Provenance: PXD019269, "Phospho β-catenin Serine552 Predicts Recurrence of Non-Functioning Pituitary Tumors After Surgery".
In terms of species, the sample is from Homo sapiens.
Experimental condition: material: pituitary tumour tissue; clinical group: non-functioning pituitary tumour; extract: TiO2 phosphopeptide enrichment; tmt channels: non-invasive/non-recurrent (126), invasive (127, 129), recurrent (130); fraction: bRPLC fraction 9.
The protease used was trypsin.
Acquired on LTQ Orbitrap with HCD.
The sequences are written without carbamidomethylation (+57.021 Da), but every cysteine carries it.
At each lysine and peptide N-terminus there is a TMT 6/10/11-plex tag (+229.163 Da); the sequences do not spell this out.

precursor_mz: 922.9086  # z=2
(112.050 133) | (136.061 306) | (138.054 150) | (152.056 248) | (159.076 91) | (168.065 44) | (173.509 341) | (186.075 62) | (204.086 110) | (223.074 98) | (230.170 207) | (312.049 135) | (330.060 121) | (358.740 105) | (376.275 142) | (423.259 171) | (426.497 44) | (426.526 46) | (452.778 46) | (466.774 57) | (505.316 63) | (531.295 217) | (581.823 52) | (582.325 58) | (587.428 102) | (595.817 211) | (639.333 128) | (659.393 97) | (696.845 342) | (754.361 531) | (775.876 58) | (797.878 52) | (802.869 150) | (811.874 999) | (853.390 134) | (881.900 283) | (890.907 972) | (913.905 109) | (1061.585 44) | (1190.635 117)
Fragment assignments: 811.874 = b10^2+ | 890.907 = precursor-CH4SO^2+ | 754.361 = b9^2+ | 696.845 = b8^2+ | 595.817 = b6^2+ | 230.170 = cleaved tag | 802.869 = b10-H2O^2+ | 639.333 = b7^2+ | 1190.635 = b6 | 913.905 = precursor-H2O^2+ | 587.428 = b1 | 223.074 = y2 | 159.076 = y2-CH4SO | 1061.585 = b5
Peptide: KEESEESDDDM(+15.99)G (confident, 99%)
Modifications: oxidation on M11 | Mass error: -0.5 ppm | Explained intensity: 56% | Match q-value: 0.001 | Cleavage: one end was not made by the enzyme | Order taken from the database: E2-E5, M11-G12